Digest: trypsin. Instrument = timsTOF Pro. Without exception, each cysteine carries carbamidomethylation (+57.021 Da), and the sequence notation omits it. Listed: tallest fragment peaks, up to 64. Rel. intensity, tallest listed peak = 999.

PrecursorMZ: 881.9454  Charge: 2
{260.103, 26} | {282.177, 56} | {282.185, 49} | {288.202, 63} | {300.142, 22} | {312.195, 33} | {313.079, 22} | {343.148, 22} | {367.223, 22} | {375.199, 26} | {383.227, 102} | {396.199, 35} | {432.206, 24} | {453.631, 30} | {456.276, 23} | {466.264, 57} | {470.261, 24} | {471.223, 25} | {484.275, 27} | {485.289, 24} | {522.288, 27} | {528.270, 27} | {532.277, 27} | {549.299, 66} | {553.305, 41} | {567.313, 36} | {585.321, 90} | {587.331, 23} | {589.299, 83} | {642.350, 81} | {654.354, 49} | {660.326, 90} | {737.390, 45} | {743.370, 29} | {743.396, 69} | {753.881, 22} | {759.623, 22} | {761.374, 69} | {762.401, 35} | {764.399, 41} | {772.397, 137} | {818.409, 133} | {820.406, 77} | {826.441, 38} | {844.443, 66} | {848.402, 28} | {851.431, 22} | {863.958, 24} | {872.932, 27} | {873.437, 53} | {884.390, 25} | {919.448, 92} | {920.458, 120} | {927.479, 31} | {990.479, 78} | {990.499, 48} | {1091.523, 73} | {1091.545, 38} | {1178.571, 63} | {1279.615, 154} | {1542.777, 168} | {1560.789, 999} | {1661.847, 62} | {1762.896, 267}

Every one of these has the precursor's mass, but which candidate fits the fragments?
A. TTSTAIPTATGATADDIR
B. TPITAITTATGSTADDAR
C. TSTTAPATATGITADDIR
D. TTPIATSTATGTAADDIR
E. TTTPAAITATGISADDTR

D

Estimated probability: 0.99
Fragment matches:
288.202: y2
383.227: internal TPIA
466.264: b5-H2O
470.261: internal PIATS
484.275: b5
567.313: b6-H2O
585.321: b6
589.299: y5
654.354: b7-H2O
660.326: y6
743.370: y7-H2O
761.374: y7
772.397: y16-NH3(2+)
818.409: y8
826.441: b9-H2O
844.443: b9
872.932: prec-H2O(2+)
873.437: prec-NH3(2+)
919.448: y9
927.479: b10-H2O
990.479: y10
1091.523: y11
1178.571: y12
1279.615: y13
1542.777: y16-H2O
1560.789: y16
1661.847: y17